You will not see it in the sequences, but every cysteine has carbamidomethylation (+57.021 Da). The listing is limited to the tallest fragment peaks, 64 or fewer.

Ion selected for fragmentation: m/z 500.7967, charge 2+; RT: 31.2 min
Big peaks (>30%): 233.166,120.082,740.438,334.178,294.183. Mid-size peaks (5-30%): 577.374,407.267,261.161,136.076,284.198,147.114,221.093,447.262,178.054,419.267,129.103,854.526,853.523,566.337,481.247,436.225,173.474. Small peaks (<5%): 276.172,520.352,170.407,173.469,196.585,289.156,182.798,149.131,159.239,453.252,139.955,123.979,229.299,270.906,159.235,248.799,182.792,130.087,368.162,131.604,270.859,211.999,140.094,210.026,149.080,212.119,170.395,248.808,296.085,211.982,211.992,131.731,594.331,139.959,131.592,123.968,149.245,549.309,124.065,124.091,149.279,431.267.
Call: FIYGLLFK
Est. probability: 99%
Precursor mass error: -0.5 ppm
Explained intensity: 77%
Cleavages seen: 7 of 7
Measured neutral mass: 999.579 Da
Ions assigned: immonium F = 120.082, y1-H2O = 129.103, y1-NH3 = 130.087, immonium Y = 136.076, y1 = 147.114, int YG = 221.093, a2 = 233.166, b2 = 261.161, y2-H2O = 276.172, int GLL = 284.198, y2 = 294.183, int IYG = 334.178, y3 = 407.267, int GLLF = 431.267, int IYGL = 447.262, a4 = 453.252, b4 = 481.247, y4 = 520.352, a5 = 566.337, y5 = 577.374, b5 = 594.331, y6 = 740.438, y7 = 853.523, y7 M+1 = 854.526

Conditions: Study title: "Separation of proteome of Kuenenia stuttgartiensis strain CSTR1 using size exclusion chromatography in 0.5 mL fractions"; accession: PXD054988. Sample: Candidatus Kuenenia stuttgartensis. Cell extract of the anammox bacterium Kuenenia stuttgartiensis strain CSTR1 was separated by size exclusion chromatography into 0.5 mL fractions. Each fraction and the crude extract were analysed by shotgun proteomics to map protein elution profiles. Sample details: run type: fraction series; strain: CSTR1; material: cell extract; extract: size exclusion fraction F18 (0.5 mL); fraction: F18. Proteins were digested with trypsin. Data were collected with HCD fragmentation on Orbitrap Fusion.